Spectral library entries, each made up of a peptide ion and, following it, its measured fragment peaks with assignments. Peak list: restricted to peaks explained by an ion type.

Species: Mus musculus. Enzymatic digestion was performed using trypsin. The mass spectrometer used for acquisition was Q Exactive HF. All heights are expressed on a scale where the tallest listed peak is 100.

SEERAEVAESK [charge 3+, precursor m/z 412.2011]
102.06 19 E immonium
129.10 70 y1-H2O
130.09 17 y1-NH3
147.11 19 y1
189.09 65 a2
217.08 29 b2
234.14 100 y2
345.18 10 y3-H2O
434.22 27 y4
509.76 75 y9^2+
574.28 32 y10^2+
702.31 34 b6
Assignment confidence: confident

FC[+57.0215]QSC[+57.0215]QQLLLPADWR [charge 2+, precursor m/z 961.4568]
101.07 7 Q immonium
120.08 16 F immonium
159.09 5 W immonium
175.12 6 y1
289.10 4 int(C[+57.0215]Q)
308.11 15 b2
361.20 72 y2
644.32 100 y5
757.40 41 y6
870.48 24 y7
983.56 16 y8
1111.63 6 y9
1399.71 8 y11
Assignment confidence: confident

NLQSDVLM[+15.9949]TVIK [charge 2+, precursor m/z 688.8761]
101.07 43 Q immonium
129.10 8 y1-H2O
147.11 14 y1
183.11 9 int(TV-H2O)
200.14 100 a2
201.12 10 int(TV)
228.13 37 b2
260.20 11 y2
356.19 10 b3
566.31 16 y10-H2O^2+
607.35 11 y5
720.43 24 y6
957.56 11 y9-CH4SO
1021.56 45 y9
1085.62 8 y10-CH4SO
Assignment confidence: confident

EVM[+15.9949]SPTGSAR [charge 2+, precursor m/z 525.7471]
112.09 7 R-NH3 immonium
175.12 20 y1
201.12 52 a2
207.08 8 int(M[+15.9949]S-CO)
211.11 7 b2-H2O
229.12 14 b2
235.07 7 int(M[+15.9949]S)
246.16 9 y2
294.66 20 y6^2+
312.16 5 b3-CH4SO
329.17 10 y7-H2O^2+
358.14 56 b3-H2O
376.15 6 b3
379.69 6 y8-CH4SO^2+
390.21 9 y4
411.69 8 y8^2+
491.26 17 y5
588.31 100 y6
675.34 77 y7
758.38 22 y8-CH4SO
822.38 34 y8
Assignment confidence: confident